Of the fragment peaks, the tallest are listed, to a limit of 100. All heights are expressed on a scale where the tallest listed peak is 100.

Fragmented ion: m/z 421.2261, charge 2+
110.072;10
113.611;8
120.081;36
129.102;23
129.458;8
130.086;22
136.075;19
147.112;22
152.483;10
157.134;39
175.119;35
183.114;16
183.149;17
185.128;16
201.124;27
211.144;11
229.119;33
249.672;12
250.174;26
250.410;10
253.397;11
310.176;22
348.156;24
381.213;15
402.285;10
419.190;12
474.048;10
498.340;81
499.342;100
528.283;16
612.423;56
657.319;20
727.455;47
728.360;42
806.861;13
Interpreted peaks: 147.112 = y1 +K, 310.176 = y2 +Y, 381.213 = y3 +A, 528.283 = y4 +F, 657.319 = y5 +E, 728.360 = y6 +A, 185.128 = b2 +IA, 129.102 = y1-H2O, 130.086 = y1-NH3, 157.134 = a2, 348.156 = internal AEF, 419.190 = internal AEFA, 120.081 = immonium F, 136.075 = immonium Y
Match: IAEFAYK
Est. probability: 99%
PTMs: none
Chemical formula: C41H60N8O11
Theoretical neutral mass: 840.4382 Da
Error: -0.6 ppm
Intensity explained: 37%
Cleavages seen: 6 of 6
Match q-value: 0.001
Measured neutral mass: 840.438 Da
Order not fixed by the main ion series: none

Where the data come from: Digestion of the proteins employed trypsin. Fragmentation = HCD.